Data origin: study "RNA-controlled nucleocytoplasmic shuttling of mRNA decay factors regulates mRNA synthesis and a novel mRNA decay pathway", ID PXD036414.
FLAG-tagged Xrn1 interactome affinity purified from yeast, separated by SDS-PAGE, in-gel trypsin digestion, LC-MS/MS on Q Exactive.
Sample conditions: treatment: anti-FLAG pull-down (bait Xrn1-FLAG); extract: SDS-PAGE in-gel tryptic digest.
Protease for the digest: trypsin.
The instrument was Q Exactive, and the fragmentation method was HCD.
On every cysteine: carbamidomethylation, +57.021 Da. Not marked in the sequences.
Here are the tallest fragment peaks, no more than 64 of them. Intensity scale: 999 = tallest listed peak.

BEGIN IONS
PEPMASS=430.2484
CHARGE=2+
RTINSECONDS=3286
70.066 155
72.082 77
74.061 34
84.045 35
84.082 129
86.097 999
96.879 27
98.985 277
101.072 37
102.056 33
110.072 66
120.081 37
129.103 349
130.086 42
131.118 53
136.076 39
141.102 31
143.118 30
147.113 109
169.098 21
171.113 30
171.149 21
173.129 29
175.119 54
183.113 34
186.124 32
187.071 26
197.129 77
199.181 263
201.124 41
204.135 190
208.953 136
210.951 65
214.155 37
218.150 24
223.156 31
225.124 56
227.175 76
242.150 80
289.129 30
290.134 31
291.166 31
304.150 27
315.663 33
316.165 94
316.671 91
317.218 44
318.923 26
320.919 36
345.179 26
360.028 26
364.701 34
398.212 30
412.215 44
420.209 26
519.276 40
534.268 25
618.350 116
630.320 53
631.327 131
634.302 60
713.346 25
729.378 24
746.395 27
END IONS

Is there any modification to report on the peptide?
No.

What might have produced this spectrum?
* IQVVESGK [very high]

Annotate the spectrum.
| m/z | ion |
|---|---|
| 147.113 | y1 |
| 204.135 | y2 |
| 291.166 | y3 |
| 420.209 | y4 |
| 519.276 | y5 |
| 618.350 | y6 |
| 746.395 | y7 |
| 242.150 | b2 |
| 129.103 | y1-H2O |
| 130.086 | y1-NH3 |
| 186.124 | y2-H2O |
| 729.378 | y7-NH3 |
| 364.701 | y7-H2O 2+ |
| 225.124 | b2-NH3 |
| 214.155 | a2 |
| 72.082 | immonium V |
| 84.045 | immonium E-H2O |
| 84.082 | immonium K-NH3 |
| 86.097 | immonium L/I |
| 101.072 | immonium Q |
| 102.056 | immonium E |